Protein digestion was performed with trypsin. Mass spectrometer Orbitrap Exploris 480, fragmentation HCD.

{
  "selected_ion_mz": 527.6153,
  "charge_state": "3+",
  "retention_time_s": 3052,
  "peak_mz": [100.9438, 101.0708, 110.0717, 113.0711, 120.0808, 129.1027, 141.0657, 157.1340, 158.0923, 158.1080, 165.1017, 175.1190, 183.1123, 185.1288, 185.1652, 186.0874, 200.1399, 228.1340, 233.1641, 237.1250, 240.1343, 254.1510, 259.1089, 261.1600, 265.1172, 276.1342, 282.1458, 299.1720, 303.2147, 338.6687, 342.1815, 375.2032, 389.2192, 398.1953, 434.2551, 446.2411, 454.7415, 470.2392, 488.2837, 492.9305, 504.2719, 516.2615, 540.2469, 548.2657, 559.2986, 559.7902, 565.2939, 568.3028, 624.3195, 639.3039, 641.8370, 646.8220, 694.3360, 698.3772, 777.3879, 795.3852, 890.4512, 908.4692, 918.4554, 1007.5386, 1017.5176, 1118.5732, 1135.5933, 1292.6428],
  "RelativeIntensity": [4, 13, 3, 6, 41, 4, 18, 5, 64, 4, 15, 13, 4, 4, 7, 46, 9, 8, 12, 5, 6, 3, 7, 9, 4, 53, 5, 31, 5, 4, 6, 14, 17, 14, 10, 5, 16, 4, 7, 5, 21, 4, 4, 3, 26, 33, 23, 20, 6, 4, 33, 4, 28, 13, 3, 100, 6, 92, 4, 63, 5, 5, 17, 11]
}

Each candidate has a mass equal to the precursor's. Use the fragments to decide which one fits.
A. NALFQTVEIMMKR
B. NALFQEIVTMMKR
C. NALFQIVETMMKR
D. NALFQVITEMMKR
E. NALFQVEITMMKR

Pick D, NALFQVITEMMKR.

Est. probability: 0.99
Fragment ions: [(795.3852, "y6"), (908.4692, "y7"), (158.0923, "a2"), (1007.5386, "y8"), (276.1342, "FQ internal"), (186.0874, "b2"), (120.0808, "Imm-F"), (559.7902, "y9-NH3²⁺"), (641.8370, "y10²⁺"), (299.1720, "b3"), (694.3360, "y5"), (559.2986, "y9-H2O²⁺"), (565.2939, "y4"), (504.2719, "y8²⁺"), (568.3028, "y9²⁺"), (389.2192, "LFQ internal"), (1135.5933, "y9"), (454.7415, "y7²⁺"), (398.1953, "y6²⁺"), (375.2032, "FQV internal"), (698.3772, "y11²⁺"), (175.1190, "y1"), (101.0708, "Imm-Q"), (233.1641, "LF-CO internal"), (434.2551, "y3"), (200.1399, "QV-CO internal"), (261.1600, "LF internal"), (228.1340, "QV internal"), (488.2837, "LFQV internal"), (890.4512, "y7-H2O"), (157.1340, "AL-CO internal"), (282.1458, "b3-NH3"), (446.2411, "b4"), (1118.5732, "y9-NH3"), (303.2147, "y2"), (338.6687, "y5-H2O²⁺"), (185.1288, "AL internal"), (548.2657, "y4-NH3")]